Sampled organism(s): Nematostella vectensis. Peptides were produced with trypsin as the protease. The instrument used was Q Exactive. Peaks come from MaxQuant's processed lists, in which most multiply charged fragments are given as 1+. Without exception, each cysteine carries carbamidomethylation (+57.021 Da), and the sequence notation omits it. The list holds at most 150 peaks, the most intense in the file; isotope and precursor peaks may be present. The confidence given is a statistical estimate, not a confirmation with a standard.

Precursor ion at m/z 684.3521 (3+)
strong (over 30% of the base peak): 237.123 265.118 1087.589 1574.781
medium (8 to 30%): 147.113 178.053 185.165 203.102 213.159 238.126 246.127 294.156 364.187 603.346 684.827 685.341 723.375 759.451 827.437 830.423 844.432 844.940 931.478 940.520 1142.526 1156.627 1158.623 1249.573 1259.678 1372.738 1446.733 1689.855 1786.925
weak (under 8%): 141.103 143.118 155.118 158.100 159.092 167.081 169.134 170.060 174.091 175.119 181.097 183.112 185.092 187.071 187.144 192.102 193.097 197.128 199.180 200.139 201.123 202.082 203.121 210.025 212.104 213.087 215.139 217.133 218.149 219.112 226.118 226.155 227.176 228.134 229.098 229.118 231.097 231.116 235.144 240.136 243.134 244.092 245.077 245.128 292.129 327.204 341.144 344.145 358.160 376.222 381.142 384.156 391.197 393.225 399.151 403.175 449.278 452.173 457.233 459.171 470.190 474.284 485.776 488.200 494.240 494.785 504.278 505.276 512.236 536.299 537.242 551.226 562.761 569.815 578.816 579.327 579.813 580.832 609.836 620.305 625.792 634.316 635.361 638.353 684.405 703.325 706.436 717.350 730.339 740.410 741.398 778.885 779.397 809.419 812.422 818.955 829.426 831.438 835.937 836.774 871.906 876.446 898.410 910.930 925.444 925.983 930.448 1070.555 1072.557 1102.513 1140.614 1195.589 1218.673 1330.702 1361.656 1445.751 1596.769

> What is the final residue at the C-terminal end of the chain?
That is lysine (K).

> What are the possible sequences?
- TYVIEDATAFISHGGLGTAK (confidence 99%)

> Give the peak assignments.
y1+ 147.113
y2+ 218.149
y4+ 376.222
y7+ 603.346
y8+ 740.410
y9+ 827.437
y10+ 940.520
y11+ 1087.589
y12+ 1158.623
y12++ 579.813
y13+ 1259.678
y14+ 1330.702
y15+ 1445.751
y15++ 723.375
y16+ 1574.781
y17++ 844.432
y18+ 1786.925
b2+ 265.118
b3+ 364.187
y2-H2O+ 200.139
y2-NH3+ 201.123
y9-H2O+ 809.419
y11-NH3+ 1070.555
y12-H2O+ 1140.614
y16-H2O++ 778.885
b6-H2O+ 703.325
b16-H2O++ 829.426
a2+ 237.123
internal VI-CO 185.165
internal DA 187.071
internal VI 213.159
internal IE-CO 215.139
internal AF 219.112
internal GGL 228.134
internal IE 243.134
internal ED 245.077
internal IED 358.160
internal ATAF 391.197
a2+ isotope 238.126
y17++ isotope 844.940